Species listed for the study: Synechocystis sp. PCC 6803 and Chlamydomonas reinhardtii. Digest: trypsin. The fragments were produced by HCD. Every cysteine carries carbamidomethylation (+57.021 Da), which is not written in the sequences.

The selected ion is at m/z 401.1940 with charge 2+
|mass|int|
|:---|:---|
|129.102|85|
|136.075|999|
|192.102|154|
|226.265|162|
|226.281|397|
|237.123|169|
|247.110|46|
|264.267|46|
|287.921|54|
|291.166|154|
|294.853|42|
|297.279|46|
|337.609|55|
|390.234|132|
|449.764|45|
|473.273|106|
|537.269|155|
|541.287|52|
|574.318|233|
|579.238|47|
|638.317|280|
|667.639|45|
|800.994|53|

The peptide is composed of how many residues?
A total of 7 residues.

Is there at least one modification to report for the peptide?
Yes, list oxidation on M3.

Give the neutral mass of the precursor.
With 1.00728 as the proton mass, (m/z − 1.00728) × 2 = 800.373 Da.

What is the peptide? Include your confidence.
1) YTM[Oxidation]VSGK (prob. 0.99)

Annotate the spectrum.
129.102 = y1-H2O; 136.075 = Imm-Y; 237.123 = a2; 247.110 = b2-H2O; 291.166 = y3; 390.234 = y4; 473.273 = y5-CH4SO; 537.269 = y5; 574.318 = y6-CH4SO; 638.317 = y6

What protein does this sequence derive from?
3-oxoacyl-[acyl-carrier-protein] synthase (CHLRE_11g467723v5, A0A2K3D7U3, Chlamydomonas reinhardtii), residues 110 to 116.